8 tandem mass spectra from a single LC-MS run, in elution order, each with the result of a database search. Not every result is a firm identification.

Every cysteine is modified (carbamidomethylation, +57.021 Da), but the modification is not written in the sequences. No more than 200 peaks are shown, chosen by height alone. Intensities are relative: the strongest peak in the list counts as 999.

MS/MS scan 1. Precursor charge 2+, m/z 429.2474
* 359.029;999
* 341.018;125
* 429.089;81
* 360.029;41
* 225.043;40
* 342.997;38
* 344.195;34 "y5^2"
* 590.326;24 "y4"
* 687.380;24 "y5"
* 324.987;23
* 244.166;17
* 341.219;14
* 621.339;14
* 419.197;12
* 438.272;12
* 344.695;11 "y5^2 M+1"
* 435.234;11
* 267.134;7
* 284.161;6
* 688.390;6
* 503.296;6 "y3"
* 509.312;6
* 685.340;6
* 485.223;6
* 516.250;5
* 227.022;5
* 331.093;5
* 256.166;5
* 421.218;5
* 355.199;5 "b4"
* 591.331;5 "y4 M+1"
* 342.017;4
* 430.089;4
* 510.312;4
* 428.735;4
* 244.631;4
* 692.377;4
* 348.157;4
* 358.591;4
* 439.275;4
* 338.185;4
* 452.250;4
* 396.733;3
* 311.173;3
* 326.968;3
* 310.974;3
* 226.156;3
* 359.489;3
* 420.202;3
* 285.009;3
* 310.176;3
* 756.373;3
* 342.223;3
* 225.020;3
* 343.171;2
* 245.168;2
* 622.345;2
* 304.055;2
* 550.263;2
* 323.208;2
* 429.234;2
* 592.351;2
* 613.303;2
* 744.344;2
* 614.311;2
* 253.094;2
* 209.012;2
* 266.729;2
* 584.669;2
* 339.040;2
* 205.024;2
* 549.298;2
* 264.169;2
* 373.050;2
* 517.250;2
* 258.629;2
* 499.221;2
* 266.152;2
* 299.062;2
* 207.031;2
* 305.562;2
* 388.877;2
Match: AVPSQK(lac)R
Confidence in the match: 40%

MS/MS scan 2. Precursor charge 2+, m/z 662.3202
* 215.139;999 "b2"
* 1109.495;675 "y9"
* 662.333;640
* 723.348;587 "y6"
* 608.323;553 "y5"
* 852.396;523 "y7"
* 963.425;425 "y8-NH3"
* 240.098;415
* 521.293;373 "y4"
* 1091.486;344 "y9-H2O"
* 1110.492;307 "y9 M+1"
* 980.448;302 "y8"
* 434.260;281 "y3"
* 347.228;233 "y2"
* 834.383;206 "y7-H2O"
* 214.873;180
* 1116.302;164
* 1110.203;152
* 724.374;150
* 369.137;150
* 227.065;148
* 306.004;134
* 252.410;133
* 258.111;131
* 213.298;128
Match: TLEQEDSSSK(lac)K
Confidence in the match: 85%
Competing matches: TLEQEDSSSKK(lac) (5%)
Modifications: lactylation on K10
Elemental formula: C53H90N14O25
Bonds covered: 8 of 10
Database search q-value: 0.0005
Order not shown by the fragments: T1-L2, K10-K11

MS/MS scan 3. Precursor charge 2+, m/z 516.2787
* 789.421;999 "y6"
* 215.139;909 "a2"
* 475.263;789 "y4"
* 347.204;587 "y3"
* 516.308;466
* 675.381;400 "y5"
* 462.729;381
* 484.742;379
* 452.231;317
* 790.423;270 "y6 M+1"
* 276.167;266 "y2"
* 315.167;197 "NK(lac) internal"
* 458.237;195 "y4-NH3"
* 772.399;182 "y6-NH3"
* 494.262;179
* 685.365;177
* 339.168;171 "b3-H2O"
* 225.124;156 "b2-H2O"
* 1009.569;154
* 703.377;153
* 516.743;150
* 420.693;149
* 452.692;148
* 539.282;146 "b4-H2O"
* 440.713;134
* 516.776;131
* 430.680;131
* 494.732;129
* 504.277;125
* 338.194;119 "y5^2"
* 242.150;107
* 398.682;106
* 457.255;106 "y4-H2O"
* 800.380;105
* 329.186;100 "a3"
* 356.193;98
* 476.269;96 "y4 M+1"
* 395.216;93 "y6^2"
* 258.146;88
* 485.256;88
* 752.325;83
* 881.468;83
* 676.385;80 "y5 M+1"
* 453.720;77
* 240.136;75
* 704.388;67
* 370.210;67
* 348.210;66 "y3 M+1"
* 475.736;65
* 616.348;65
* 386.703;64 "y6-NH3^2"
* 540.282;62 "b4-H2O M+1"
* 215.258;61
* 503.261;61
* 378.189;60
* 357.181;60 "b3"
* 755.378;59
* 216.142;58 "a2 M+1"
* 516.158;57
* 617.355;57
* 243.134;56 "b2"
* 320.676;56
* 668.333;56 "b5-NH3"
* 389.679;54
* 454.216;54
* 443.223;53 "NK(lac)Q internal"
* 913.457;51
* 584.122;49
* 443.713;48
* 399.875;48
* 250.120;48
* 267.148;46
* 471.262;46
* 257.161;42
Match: EINK(lac)QATR
Confidence in the match: 90%
Modifications: lactylation on K4
Elemental formula: C42H74N14O16
Bonds covered: 5 of 7
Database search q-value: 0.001
Order not shown by the fragments: E1-I2, T7-R8

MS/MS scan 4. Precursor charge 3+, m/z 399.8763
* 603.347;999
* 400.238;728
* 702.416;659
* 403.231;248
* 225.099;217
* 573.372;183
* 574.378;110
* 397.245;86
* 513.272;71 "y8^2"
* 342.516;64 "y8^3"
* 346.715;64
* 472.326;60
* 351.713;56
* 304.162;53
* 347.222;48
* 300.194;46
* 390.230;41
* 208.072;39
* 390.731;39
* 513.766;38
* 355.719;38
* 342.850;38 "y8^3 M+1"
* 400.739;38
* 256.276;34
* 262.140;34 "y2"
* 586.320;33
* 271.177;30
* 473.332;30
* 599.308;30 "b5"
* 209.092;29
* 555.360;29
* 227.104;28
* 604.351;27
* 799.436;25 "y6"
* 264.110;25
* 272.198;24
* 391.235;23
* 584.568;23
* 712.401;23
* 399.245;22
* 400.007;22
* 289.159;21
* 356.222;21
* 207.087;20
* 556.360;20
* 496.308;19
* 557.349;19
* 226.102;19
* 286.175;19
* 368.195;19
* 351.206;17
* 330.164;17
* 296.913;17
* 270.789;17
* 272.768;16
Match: ATPEK(lac)SLHDK
Confidence in the match: 35%

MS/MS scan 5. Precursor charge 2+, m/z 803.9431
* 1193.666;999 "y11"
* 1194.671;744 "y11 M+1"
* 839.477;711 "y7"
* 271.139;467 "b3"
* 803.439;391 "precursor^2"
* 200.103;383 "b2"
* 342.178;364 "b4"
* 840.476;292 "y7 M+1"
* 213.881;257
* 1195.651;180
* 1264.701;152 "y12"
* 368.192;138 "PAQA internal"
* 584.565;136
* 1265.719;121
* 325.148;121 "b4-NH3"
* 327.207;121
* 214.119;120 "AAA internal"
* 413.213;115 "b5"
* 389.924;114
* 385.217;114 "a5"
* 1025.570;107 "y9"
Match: AQAAAPASVPAQAPK(lac)R picked at isotope +1
Confidence in the match: 40%

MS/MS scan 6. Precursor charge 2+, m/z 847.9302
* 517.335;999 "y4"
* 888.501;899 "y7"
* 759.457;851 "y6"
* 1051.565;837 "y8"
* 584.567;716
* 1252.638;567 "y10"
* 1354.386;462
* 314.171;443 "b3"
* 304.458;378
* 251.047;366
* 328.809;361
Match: ALEESNYELEGK(lac)IK
Confidence in the match: 35%

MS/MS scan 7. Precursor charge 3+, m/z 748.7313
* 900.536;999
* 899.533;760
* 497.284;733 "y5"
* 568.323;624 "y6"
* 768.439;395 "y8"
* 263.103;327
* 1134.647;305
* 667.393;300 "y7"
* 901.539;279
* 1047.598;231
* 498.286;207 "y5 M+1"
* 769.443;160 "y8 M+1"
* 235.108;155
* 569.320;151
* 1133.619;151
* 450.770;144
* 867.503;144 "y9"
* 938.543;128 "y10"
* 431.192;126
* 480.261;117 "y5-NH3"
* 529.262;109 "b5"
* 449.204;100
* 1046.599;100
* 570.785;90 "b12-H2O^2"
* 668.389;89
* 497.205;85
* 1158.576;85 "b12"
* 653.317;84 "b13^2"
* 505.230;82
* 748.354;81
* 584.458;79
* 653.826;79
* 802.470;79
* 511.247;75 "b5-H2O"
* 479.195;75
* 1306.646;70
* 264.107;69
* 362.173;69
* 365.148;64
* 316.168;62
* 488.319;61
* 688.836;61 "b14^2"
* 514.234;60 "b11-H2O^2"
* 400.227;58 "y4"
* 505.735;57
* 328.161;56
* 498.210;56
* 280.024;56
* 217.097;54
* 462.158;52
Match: EAAGK(lac)SSGPTSLFAVTVAPPGAR picked at isotope +1
Confidence in the match: 40%

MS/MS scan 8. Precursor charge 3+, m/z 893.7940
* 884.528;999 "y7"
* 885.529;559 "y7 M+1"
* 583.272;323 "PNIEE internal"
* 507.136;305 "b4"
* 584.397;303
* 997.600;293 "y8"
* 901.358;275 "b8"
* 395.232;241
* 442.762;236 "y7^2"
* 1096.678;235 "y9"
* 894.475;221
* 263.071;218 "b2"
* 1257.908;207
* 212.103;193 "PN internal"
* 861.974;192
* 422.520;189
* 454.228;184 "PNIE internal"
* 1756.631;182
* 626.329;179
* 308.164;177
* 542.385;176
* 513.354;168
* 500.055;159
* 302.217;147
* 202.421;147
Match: DM(ox)EDPTPVPNIEEVVLPK(lac)NVNLK picked at isotope +1
Confidence in the match: 40%

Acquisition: The sample comes from Homo sapiens. HepG2 cell lysates were digested in solution with trypsin. Peptides were enriched with pan anti-Kla or pan anti-Kac antibody beads in NETN buffer, eluted with 0.1% TFA, and analysed label-free on a Q Exactive HF. Sample conditions: strain: HepG2; material: cells; health: hepatoblastoma; genotype: wild type; extract: lysine lactylation peptide enrichment (pan anti-Kla). Protein cleavage by trypsin. Tandem mass spectra were obtained on Q Exactive HF by means of HCD fragmentation.